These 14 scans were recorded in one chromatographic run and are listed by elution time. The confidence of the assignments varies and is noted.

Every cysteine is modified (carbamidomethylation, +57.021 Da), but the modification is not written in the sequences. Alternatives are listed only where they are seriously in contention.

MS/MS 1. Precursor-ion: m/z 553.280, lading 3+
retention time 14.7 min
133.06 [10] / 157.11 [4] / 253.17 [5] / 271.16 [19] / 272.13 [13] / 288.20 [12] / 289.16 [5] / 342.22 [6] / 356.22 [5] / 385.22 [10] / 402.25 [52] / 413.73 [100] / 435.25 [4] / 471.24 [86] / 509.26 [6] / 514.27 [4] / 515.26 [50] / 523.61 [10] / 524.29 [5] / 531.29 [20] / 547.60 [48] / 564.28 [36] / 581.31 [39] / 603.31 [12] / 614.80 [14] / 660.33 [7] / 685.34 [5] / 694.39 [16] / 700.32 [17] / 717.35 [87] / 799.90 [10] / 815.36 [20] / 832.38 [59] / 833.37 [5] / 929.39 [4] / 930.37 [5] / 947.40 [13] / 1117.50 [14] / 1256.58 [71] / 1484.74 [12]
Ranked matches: unknown

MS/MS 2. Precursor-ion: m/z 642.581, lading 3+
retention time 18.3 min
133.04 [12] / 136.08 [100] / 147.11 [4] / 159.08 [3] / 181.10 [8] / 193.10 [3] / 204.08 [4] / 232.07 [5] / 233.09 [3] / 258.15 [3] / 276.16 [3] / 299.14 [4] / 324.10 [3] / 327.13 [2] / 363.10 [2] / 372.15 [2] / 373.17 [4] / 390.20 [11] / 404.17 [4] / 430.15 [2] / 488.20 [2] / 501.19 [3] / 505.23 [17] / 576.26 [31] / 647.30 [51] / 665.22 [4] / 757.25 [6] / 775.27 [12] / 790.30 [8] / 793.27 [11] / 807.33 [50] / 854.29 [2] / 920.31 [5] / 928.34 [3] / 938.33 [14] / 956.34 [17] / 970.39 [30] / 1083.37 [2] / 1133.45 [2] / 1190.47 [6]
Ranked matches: {"ASGSSCDAGYYCAADNEK": 0.99}
Fragment assignments: 136.08: immonium Y, 147.11: y1, 159.08: b2, 258.15: y2-H2O, 276.16: y2, 324.10: internal-YC, 363.10: internal-SCD, 372.15: b5-H2O, 373.17: y3-NH3, 390.20: y3, 404.17: y7^2, 430.15: internal-ADNE, 488.20: y4-NH3, 505.23: y4, 576.26: y5, 647.30: y6, 665.22: b7, 775.27: b9-H2O, 790.30: y7-NH3, 793.27: b9, 807.33: y7, 928.34: a10, 938.33: b10-H2O, 956.34: b10, 970.39: y8, 1133.45: y9, 1190.47: y10

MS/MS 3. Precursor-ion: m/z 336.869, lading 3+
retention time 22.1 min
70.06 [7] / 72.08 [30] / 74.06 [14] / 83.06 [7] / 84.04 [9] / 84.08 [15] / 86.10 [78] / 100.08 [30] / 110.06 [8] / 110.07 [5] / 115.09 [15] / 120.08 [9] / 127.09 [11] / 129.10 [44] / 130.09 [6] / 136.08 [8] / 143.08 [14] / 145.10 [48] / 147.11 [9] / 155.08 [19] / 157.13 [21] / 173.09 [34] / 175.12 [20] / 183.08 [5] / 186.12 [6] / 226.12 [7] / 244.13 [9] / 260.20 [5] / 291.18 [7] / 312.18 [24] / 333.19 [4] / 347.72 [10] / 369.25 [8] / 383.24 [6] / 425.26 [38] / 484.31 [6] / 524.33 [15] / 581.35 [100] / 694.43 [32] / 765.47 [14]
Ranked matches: {"ATAALGVLHR": 0.99}
Fragment assignments: 72.08: immonium V, 74.06: immonium T, 86.10: immonium L/I, 110.07: immonium H, 115.09: internal-AA-CO, 143.08: internal-AA, 145.10: a2, 155.08: b2-H2O, 173.09: b2, 175.12: y1, 226.12: b3-H2O, 244.13: b3, 291.18: y5^2, 312.18: y2, 347.72: y6^2, 383.24: y7^2, 425.26: y3, 524.33: y4, 581.35: y5, 694.43: y6, 765.47: y7

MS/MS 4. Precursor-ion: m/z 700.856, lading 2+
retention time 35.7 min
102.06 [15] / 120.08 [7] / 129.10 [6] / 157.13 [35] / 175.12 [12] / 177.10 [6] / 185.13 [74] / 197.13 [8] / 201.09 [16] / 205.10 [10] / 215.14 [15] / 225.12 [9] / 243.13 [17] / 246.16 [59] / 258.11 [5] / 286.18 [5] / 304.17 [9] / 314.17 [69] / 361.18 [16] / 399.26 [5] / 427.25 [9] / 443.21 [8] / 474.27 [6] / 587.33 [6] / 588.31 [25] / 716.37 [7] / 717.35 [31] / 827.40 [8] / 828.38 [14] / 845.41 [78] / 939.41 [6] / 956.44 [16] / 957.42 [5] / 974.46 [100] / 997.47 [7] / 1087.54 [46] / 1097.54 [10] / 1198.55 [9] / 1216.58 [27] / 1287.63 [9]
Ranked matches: {"LAELEQENLN(deam)AR": 0.99}
Fragment assignments: 102.06: immonium E, 157.13: a2, 175.12: y1, 185.13: b2, 201.09: internal-AE, 215.14: internal-EL-CO, 225.12: internal-EL-H2O, 243.13: internal-EL, 246.16: y2, 258.11: internal-EQ, 286.18: a3, 314.17: b3, 361.18: y3, 399.26: a4, 427.25: b4, 443.21: internal-AELE, 474.27: y4, 588.31: y5, 717.35: y6, 827.40: y7-H2O, 828.38: y7-NH3, 845.41: y7, 956.44: y8-H2O, 957.42: y8-NH3, 974.46: y8, 1087.54: y9, 1216.58: y10, 1287.63: y11

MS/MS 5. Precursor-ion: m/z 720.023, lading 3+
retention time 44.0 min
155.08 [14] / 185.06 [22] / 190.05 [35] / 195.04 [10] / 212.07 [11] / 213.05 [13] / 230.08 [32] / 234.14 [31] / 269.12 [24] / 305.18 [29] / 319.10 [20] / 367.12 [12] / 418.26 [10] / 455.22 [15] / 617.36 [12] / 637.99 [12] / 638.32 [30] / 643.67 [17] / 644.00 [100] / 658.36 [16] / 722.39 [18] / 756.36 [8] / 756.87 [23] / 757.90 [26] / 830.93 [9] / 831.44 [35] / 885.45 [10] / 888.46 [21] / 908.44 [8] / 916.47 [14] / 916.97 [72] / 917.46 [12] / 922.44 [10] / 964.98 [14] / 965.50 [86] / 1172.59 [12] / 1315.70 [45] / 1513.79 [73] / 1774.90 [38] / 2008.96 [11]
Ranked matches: {"DNPGNFANRPTEEVQAIASK": 0.99}
Fragment assignments: 212.07: b2-H2O, 213.05: b2-NH3, 230.08: b2, 234.14: y2, 269.12: internal-NPG, 305.18: y3, 367.12: b4-NH3, 418.26: y4, 617.36: y6, 643.67: y18^3, 830.93: y15^2, 916.47: y17^2, 964.98: y18^2, 1172.59: y11, 1513.79: y14, 1774.90: y16

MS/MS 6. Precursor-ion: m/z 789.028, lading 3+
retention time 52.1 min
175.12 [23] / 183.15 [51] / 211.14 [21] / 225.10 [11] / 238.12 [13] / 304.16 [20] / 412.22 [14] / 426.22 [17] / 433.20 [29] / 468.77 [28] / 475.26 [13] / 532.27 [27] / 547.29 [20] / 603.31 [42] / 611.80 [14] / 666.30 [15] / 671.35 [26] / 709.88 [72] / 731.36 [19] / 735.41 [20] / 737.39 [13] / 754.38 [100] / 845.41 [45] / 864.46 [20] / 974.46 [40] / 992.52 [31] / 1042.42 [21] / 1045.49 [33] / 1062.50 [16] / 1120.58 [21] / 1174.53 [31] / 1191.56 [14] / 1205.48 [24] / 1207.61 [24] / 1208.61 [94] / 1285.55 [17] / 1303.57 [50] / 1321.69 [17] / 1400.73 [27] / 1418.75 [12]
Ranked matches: {"NREGTLT(ph)PIEEAENQAVEER": 0.98}
Fragment assignments: 175.12: y1, 183.15: internal-PI-CO, 211.14: internal-PI, 304.16: y2, 426.22: b8-H3PO4^2, 433.20: y3, 532.27: y4, 547.29: b10-H3PO4^2, 603.31: y5, 611.80: b11-H3PO4^2, 671.35: b6, 731.36: y6, 754.38: b7-H3PO4, 845.41: y7, 974.46: y8, 1045.49: y9, 1062.50: b9, 1174.53: y10, 1285.55: y11-H2O, 1303.57: y11

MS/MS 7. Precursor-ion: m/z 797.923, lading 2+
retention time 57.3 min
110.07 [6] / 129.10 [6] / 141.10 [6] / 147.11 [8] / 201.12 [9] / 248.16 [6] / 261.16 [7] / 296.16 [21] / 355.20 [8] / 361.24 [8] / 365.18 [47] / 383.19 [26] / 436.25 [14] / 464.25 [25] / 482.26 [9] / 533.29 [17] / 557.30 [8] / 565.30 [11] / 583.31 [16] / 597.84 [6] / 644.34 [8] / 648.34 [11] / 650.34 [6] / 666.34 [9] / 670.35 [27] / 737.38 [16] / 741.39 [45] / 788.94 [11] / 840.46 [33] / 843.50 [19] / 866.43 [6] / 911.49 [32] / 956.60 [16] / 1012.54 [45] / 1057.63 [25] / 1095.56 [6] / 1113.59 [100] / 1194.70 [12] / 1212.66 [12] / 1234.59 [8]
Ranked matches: {"(pyro)-EIASVTTAVAHGDLTK": 0.75}
Fragment assignments: 110.07: immonium H, 129.10: y1-H2O, 147.11: y1, 201.12: internal-VT, 248.16: y2, 296.16: b3, 355.20: a4, 361.24: y3, 365.18: b4-H2O, 383.19: b4, 464.25: b5-H2O, 482.26: b5, 533.29: y5, 557.30: y11^2, 565.30: b6-H2O, 583.31: b6, 650.34: y13^2, 666.34: b7-H2O, 670.35: y6, 737.38: b8-H2O, 741.39: y7, 840.46: y8, 911.49: y9, 1012.54: y10, 1113.59: y11, 1212.66: y12

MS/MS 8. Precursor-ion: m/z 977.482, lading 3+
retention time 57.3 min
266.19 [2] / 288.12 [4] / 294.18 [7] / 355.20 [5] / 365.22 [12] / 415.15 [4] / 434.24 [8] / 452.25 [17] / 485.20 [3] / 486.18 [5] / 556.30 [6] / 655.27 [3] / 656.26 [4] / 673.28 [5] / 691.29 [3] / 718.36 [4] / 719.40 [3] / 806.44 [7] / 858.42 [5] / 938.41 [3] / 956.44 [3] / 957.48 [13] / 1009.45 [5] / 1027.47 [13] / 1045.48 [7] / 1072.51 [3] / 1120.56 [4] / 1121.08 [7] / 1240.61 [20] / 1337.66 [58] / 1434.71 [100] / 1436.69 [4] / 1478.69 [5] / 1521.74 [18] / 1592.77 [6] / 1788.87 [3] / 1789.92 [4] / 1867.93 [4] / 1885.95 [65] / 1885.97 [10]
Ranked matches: {"QSSEASTPSVAPPVASPPPADVSTNPFHR": 0.90}
Fragment assignments: 288.12: internal-SEA, 294.18: internal-PPV, 365.22: internal-VAPP, 415.15: b4-NH3, 452.25: internal-PSVAP, 485.20: b5-H2O, 486.18: b5-NH3, 556.30: y4, 673.28: b7-H2O, 691.29: b7, 858.42: y7, 956.44: b10-H2O, 957.48: y8, 1027.47: b11-H2O, 1045.48: b11, 1072.51: y9, 1120.56: y22^2, 1240.61: y11, 1337.66: y12, 1434.71: y13, 1478.69: b16-H2O, 1521.74: y14, 1592.77: y15, 1788.87: y17, 1867.93: y18-H2O, 1885.95: y18

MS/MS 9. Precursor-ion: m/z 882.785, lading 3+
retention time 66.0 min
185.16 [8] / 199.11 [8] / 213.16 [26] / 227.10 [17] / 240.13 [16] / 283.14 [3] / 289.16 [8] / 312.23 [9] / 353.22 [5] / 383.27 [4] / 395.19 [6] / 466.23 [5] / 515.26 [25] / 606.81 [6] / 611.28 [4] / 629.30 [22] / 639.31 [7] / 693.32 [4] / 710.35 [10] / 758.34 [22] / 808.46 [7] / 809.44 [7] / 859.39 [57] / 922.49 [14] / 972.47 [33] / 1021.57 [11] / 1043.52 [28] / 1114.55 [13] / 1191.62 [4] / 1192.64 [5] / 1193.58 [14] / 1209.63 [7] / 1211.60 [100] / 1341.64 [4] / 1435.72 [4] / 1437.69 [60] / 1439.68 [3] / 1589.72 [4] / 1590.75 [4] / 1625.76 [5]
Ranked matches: {"VLVAN(deam)GGPVNVSTPEPAALTENPENR": 0.90}
Fragment assignments: 199.11: internal-TP, 213.16: b2, 227.10: internal-PE, 240.13: internal-PAA, 289.16: y2, 312.23: b3, 353.22: internal-PAAL, 383.27: b4, 395.19: internal-PEPA, 466.23: internal-PEPAA, 515.26: y4, 611.28: y5-H2O, 629.30: y5, 710.35: y13-H2O^2, 758.34: y6, 808.46: b9, 859.39: y7, 922.49: b10, 972.47: y8, 1021.57: b11, 1043.52: y9, 1114.55: y10, 1191.62: b13-H2O, 1192.64: b13-NH3, 1193.58: y11-H2O, 1209.63: b13, 1211.60: y11, 1435.72: b15, 1437.69: y13, 1625.76: y15

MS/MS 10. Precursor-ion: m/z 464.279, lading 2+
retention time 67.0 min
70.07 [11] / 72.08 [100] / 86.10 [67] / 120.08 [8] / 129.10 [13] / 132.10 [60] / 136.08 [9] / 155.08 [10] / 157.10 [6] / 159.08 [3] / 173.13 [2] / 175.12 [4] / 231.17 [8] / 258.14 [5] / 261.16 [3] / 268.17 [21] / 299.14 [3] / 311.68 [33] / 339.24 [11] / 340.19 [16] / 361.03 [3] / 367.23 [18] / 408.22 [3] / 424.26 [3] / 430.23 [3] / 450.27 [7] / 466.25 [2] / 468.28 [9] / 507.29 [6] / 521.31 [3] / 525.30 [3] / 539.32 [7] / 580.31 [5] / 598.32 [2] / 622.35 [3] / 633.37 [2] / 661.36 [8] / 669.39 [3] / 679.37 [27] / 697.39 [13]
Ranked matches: {"PGLVTATGVL": 0.99}
Fragment assignments: 70.07: immonium P, 72.08: immonium V, 86.10: immonium L/I, 129.10: internal-GV-CO, 132.10: y1, 155.08: b2, 157.10: internal-GV, 159.08: internal-TG, 231.17: y2, 258.14: internal-TGV, 268.17: b3, 339.24: a4, 367.23: b4, 450.27: b5-H2O, 468.28: b5, 521.31: b6-H2O, 539.32: b6, 622.35: b7-H2O, 669.39: a8, 679.37: b8-H2O, 697.39: b8

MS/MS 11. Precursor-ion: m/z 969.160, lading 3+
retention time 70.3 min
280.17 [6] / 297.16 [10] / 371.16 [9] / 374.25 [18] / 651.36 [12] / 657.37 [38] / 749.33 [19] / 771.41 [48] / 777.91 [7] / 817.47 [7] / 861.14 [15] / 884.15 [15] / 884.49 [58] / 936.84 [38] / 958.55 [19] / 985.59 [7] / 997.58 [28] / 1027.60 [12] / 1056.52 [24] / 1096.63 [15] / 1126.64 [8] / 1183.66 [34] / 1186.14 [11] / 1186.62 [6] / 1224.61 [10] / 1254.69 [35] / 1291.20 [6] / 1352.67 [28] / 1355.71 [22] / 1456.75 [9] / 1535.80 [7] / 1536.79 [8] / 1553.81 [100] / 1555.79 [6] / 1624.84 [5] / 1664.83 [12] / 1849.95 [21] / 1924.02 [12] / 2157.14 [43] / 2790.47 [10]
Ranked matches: {"TGS(ph)PLGRPPLPAQPTGDWLINPADKAR": 0.85}
Fragment assignments: 297.16: internal-PAQ, 371.16: internal-PTGD, 374.25: y3, 651.36: b7-H3PO4, 657.37: y6, 749.33: b7, 771.41: y7, 884.49: y8, 958.55: b10-H3PO4, 997.58: y9, 1056.52: b10, 1126.64: b12-H3PO4, 1183.66: y10, 1224.61: b12, 1254.69: b13-H3PO4, 1352.67: b13, 1355.71: y12, 1456.75: y13, 1535.80: y14-H2O, 1536.79: y14-NH3, 1553.81: y14, 1624.84: b17-H3PO4, 1664.83: y15-NH3, 1849.95: y17, 1924.02: b19-H3PO4, 2157.14: y20

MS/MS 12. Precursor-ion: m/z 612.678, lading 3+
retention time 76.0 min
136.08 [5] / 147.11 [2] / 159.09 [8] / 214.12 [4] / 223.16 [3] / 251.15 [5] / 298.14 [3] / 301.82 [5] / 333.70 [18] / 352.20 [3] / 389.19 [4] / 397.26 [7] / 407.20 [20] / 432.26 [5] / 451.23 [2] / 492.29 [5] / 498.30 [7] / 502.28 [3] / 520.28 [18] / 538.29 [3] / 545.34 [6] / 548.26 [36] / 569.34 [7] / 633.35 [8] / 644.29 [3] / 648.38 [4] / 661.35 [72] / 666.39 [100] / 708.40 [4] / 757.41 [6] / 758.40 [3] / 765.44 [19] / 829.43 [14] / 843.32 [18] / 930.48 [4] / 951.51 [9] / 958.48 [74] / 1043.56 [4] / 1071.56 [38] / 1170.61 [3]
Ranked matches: {"(pyro)-EWLHLPAEIVPATHIK": 0.75}
Fragment assignments: 147.11: y1, 159.09: immonium W, 223.16: internal-LH-CO, 251.15: internal-LH, 298.14: internal-PAE, 333.70: y6^2, 352.20: internal-THI, 397.26: y3, 407.20: internal-PATH, 498.30: y4, 520.28: internal-PATHI, 548.26: b4, 569.34: y5, 633.35: a5, 648.38: y6-H2O, 661.35: b5, 666.39: y6, 758.40: b6, 829.43: b7, 930.48: a8, 958.48: b8, 1043.56: a9, 1071.56: b9

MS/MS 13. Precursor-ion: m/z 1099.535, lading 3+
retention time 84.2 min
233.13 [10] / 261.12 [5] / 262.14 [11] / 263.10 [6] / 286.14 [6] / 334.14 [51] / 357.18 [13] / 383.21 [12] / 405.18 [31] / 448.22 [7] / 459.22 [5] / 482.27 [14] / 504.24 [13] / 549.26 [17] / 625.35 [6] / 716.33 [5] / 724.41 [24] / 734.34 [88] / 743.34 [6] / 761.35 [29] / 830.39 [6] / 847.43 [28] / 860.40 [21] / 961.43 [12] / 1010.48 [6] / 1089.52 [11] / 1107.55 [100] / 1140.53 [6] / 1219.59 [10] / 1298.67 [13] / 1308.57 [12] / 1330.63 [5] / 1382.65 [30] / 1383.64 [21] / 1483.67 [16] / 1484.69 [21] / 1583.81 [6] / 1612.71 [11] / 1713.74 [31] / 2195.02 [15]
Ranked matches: {"AFDAVEGAVGGKPVWVTETGW(diox)PYIGQTWDK": 0.90}
Fragment assignments: 233.13: internal-PY-CO, 261.12: internal-PY, 262.14: y2, 263.10: internal-FD, 286.14: internal-DAV, 334.14: b3, 357.18: internal-AVEG, 383.21: internal-PVW, 405.18: b4, 448.22: y3, 482.27: internal-PVWV, 504.24: b5, 549.26: y4, 716.33: y6-H2O, 734.34: y6, 743.34: b8-H2O, 761.35: b8, 830.39: y7-NH3, 847.43: y7, 860.40: b9, 1010.48: y8, 1089.52: y9-H2O, 1107.55: y9, 1298.67: b14, 1308.57: y10-NH3, 1382.65: y11, 1483.67: y12, 1484.69: y12 M+1, 1583.81: b16, 1612.71: y13, 2195.02: y18

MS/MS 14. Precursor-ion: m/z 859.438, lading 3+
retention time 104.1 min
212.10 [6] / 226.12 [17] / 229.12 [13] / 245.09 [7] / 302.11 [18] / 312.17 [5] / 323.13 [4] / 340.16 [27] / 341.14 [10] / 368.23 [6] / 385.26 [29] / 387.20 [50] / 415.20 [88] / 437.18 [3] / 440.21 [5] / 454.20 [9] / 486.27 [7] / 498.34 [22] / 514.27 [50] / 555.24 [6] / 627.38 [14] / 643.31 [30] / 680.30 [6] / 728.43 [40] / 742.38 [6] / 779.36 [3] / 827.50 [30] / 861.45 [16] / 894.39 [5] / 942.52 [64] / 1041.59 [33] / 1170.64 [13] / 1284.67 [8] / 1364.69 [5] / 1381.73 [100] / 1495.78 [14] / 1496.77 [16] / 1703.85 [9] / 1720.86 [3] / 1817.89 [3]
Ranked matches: {"FN(-nh3)GIVEVNPQNPNEVDVTELPIR": 0.70}
Fragment assignments: 212.10: internal-NP, 226.12: internal-PQ, 229.12: internal-VE, 245.09: b2, 302.11: b3, 323.13: internal-PNE-H2O, 340.16: internal-NPQ, 341.14: internal-PNE, 368.23: y3-NH3, 385.26: y3, 387.20: a4, 415.20: b4, 440.21: internal-EVNP, 454.20: internal-NPQN, 486.27: a5, 498.34: y4, 514.27: b5, 555.24: internal-PNEVD, 627.38: y5, 643.31: b6, 680.30: internal-PQNPNE, 728.43: y6, 742.38: b7, 827.50: y7, 942.52: y8, 1041.59: y9, 1170.64: y10, 1284.67: y11, 1381.73: y12, 1495.78: y13, 1496.77: y13 M+1, 1703.85: y15-NH3, 1817.89: y16-NH3

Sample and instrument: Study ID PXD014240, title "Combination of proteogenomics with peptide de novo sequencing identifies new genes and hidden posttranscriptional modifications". Species: Sordaria macrospora. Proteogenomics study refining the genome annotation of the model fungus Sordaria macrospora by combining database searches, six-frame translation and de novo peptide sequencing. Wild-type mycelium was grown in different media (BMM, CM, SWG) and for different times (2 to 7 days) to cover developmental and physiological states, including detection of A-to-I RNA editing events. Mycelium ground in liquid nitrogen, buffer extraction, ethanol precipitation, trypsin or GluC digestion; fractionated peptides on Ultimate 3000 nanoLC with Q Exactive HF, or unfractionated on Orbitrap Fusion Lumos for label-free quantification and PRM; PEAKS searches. For digestion, trypsin was used.